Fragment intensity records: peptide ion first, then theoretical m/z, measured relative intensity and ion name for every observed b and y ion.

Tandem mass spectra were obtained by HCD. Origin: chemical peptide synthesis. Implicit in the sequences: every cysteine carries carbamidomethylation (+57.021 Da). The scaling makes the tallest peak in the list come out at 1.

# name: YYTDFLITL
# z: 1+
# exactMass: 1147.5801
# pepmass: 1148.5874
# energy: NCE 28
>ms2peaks
327.134 (0.428) [b2]
428.182 (0.145) [b3]
543.209 (0.634) [b4]
690.277 (0.546) [b5]
803.361 (1.000) [b6]
916.445 (0.252) [b7]
$$$$

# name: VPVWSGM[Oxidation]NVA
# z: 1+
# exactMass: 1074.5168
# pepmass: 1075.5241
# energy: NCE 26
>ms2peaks
197.128 (0.100) [b2]
296.197 (0.112) [b3]
303.166 (0.017) [y3]
450.202 (0.024) [y4]
482.276 (0.267) [b4]
507.223 (0.028) [y5]
569.308 (0.297) [b5]
594.255 (0.171) [y6]
626.330 (0.109) [b6]
773.365 (0.265) [b7]
780.334 (0.461) [y7]
879.403 (0.041) [y8]
887.408 (0.553) [b8]
976.456 (0.272) [y9]
986.476 (1.000) [b9]
$$$$

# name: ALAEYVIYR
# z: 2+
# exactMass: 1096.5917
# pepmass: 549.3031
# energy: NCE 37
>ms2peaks
175.119 (0.368) [y1]
185.128 (1.000) [b2]
256.166 (0.216) [b3]
275.671 (0.007) [y4 2+]
338.182 (0.234) [y2]
385.208 (0.039) [b4]
451.266 (0.376) [y3]
550.335 (0.395) [y4]
713.398 (0.678) [y5]
842.441 (0.396) [y6]
913.478 (0.895) [y7]
1026.562 (0.021) [y8]
$$$$

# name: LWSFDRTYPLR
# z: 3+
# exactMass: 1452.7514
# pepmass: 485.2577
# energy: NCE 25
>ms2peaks
175.119 (0.011) [y1]
193.132 (0.003) [y3 2+]
300.171 (0.087) [b2]
385.256 (0.018) [y3]
387.203 (0.004) [b3]
403.238 (0.018) [y6 2+]
460.751 (0.008) [y7 2+]
534.285 (0.042) [y8 2+]
548.319 (0.003) [y4]
577.801 (1.000) [y9 2+]
649.367 (0.004) [y5]
670.841 (0.327) [y10 2+]
1166.563 (0.001) [b9]
$$$$

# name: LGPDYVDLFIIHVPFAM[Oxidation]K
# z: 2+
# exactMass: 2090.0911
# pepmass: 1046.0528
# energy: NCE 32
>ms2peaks
147.113 (0.026) [y1]
294.148 (0.087) [y2]
365.185 (0.163) [y3]
383.193 (0.107) [b4]
512.254 (0.047) [y4]
546.256 (0.131) [b5]
609.307 (1.000) [y5]
645.324 (0.123) [b6]
708.375 (0.204) [y6]
760.351 (0.127) [b7]
845.434 (0.247) [y7]
854.960 (0.057) [y14 2+]
873.435 (0.062) [b8]
958.518 (0.204) [y8]
961.000 (0.130) [y16 2+]
989.511 (0.088) [y17 2+]
1020.504 (0.160) [b9]
1071.602 (0.188) [y9]
1133.588 (0.092) [b10]
1218.670 (0.215) [y10]
1246.672 (0.058) [b11]
1331.754 (0.100) [y11]
1383.731 (0.178) [b12]
1446.781 (0.266) [y12]
1482.799 (0.173) [b13]
1545.850 (0.118) [y13]
1708.913 (0.036) [y14]
1797.957 (0.020) [b16]
1823.940 (0.020) [y15]
$$$$

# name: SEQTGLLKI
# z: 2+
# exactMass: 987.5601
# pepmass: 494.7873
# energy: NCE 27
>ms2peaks
132.102 (0.269) [y1]
217.082 (1.000) [b2]
260.197 (0.621) [y2]
272.197 (0.010) [y5 2+]
322.721 (0.007) [y6 2+]
345.140 (0.246) [b3]
373.281 (0.242) [y3]
386.750 (0.200) [y7 2+]
429.240 (0.053) [b8 2+]
446.188 (0.120) [b4]
451.271 (0.038) [y8 2+]
486.365 (0.064) [y4]
503.210 (0.043) [b5]
543.386 (0.450) [y5]
616.294 (0.189) [b6]
644.434 (0.725) [y6]
729.378 (0.197) [b7]
772.493 (0.934) [y7]
857.473 (0.046) [b8]
901.535 (0.036) [y8]
$$$$

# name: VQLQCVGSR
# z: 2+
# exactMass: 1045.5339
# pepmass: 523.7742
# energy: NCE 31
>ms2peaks
175.119 (0.029) [y1]
228.134 (0.492) [b2]
262.151 (0.018) [y2]
319.172 (0.146) [y3]
341.218 (0.052) [b3]
353.669 (0.021) [y6 2+]
410.211 (0.021) [y7 2+]
418.241 (0.075) [y4]
469.277 (0.006) [b4]
474.240 (0.016) [y8 2+]
578.271 (0.273) [y5]
706.330 (0.371) [y6]
819.414 (1.000) [y7]
947.473 (0.049) [y8]
$$$$

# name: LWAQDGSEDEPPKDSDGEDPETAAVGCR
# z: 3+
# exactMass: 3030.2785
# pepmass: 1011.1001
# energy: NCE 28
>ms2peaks
175.119 (0.063) [y1]
300.171 (0.831) [b2]
371.208 (0.225) [b3]
392.171 (0.183) [y3]
480.732 (0.126) [y9 2+]
491.239 (0.122) [y4]
499.266 (0.087) [b4]
562.277 (0.186) [y5]
614.293 (0.085) [b5]
633.314 (0.106) [y6]
734.361 (0.211) [y7]
863.404 (0.058) [y8]
902.394 (0.103) [y17 2+]
950.921 (0.577) [y18 2+]
960.457 (1.000) [y9]
1015.442 (0.052) [y19 2+]
1072.955 (0.078) [y20 2+]
1075.484 (0.148) [y10]
1131.459 (0.091) [b10]
1137.477 (0.045) [y21 2+]
1180.993 (0.046) [y22 2+]
1209.504 (0.195) [y23 2+]
1261.548 (0.174) [y12]
1267.017 (0.168) [y24 2+]
1331.046 (0.056) [y25 2+]
1366.565 (0.201) [y26 2+]
1376.575 (0.047) [y13]
1463.607 (0.070) [y14]
$$$$

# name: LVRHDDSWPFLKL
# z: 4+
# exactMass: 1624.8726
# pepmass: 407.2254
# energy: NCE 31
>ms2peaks
132.102 (0.194) [y1]
187.144 (0.052) [y3 2+]
213.160 (0.083) [b2]
246.129 (0.110) [b6 3+]
260.197 (1.000) [y2]
309.205 (0.373) [y5 2+]
311.177 (0.124) [b5 2+]
337.167 (0.056) [b8 3+]
368.690 (0.651) [b6 2+]
369.261 (0.095) [b3]
373.281 (0.613) [y3]
412.206 (0.617) [b7 2+]
505.246 (0.576) [b8 2+]
506.320 (0.075) [b4]
520.349 (0.448) [y4]
617.402 (0.298) [y5]
621.347 (0.147) [b5]
736.374 (0.342) [b6]
823.406 (0.642) [b7]
$$$$

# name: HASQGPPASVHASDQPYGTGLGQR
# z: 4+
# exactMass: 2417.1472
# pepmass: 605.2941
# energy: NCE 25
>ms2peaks
175.119 (0.019) [y1]
316.180 (0.023) [y6 2+]
360.199 (0.112) [y3]
473.283 (0.029) [y4]
474.749 (0.167) [y9 2+]
490.896 (0.065) [b15 3+]
496.239 (0.018) [y14 3+]
523.246 (0.052) [b16 3+]
530.305 (0.175) [y5]
558.273 (0.027) [y16 3+]
578.268 (0.038) [b6]
596.291 (0.116) [y11 2+]
614.297 (0.033) [b13 2+]
614.303 (0.033) [y18 3+]
630.291 (0.046) [b19 3+]
631.352 (0.087) [y6]
671.810 (0.125) [b14 2+]
688.374 (0.443) [y7]
735.840 (1.000) [b15 2+]
746.358 (0.043) [b8]
793.390 (0.023) [y15 2+]
851.437 (0.061) [y8]
865.898 (0.068) [b17 2+]
894.408 (0.048) [b18 2+]
948.490 (0.038) [y9]
$$$$